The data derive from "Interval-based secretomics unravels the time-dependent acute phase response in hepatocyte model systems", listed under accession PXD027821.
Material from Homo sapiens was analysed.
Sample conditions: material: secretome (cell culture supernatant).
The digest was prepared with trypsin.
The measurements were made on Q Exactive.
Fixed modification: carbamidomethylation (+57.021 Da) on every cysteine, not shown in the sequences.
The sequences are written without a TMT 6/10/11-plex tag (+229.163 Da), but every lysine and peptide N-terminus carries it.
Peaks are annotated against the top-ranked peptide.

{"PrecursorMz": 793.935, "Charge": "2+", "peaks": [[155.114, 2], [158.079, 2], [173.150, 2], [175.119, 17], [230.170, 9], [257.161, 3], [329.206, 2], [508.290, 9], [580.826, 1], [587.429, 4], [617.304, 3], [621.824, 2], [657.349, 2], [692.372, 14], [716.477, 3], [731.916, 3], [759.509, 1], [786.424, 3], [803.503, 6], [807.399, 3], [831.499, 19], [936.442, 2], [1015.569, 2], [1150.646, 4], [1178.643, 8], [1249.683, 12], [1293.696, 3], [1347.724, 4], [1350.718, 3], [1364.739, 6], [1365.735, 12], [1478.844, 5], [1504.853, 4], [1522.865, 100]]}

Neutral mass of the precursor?
With 1.00728 as the proton mass, (m/z − 1.00728) × 2 = 1585.855 Da.

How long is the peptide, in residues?
Its length is 9 residues.

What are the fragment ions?
y1 at 175.119 | y4 at 508.290 | b1 at 587.429 | b2 at 716.477 | b3 at 831.499 | b6^2 at 621.824 | b7^2 at 657.349 | y2-NH3 at 257.161 | y6-CH4SO at 692.372 | y7-CH4SO at 807.399 | y8-CH4SO at 936.442 | b6-CH4SO at 1178.643 | b7-CH4SO at 1249.683 | a3 at 803.503 | intact tag at 230.170

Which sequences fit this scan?
KEDM(+15.99)TYAVR
Certainty: 99%